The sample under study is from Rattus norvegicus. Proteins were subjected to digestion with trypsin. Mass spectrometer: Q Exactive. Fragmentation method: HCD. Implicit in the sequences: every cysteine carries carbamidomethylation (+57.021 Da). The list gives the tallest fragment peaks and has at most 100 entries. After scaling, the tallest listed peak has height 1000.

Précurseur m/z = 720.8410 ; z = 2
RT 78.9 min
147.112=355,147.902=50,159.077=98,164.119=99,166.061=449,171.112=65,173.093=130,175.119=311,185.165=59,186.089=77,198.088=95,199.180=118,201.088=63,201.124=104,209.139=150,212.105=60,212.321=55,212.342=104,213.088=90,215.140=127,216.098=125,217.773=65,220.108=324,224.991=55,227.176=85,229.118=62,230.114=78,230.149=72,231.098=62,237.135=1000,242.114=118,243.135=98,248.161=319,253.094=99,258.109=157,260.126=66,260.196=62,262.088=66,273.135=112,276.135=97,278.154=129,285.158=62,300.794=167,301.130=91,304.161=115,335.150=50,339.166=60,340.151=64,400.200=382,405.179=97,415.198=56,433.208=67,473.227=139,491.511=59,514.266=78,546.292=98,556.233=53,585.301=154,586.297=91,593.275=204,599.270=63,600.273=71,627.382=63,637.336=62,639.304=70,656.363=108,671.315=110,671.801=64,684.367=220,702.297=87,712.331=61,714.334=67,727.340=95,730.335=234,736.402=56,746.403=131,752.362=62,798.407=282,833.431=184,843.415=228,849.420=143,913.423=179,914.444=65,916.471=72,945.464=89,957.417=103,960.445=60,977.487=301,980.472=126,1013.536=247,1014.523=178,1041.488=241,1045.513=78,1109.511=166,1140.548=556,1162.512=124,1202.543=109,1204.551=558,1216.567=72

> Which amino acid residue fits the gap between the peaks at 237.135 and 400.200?
Between the peaks lies a gap of 163.065, matching tyrosine (Y), for which the residue mass is 163.063.

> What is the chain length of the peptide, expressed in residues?
10 residues long.

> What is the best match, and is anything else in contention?
VHYQWYLM(ox)ER
How sure: firm, 99%
Runners-up: none

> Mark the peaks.
- y1, 175.119
- y2, 304.161
- y5, 727.340
- y6, 913.423
- y7, 1041.488
- y8, 1204.551
- y9^2, 671.315
- b2, 237.135
- b3, 400.200
- b5, 714.334
- y7-64, 977.487
- y8-64, 1140.548
- y9-64^2, 639.304
- a2, 209.139
- precursor-17^2, 712.331
Likely co-fragmented peptide: ERVEAVNM(ox)AEGIIHDTETK (3+), giving y1 147.112, y2 248.161, b4 514.266, b5 585.301, y5 593.275, b6 684.367, y6 730.335, b7 798.407, y7 843.415, b11 1202.543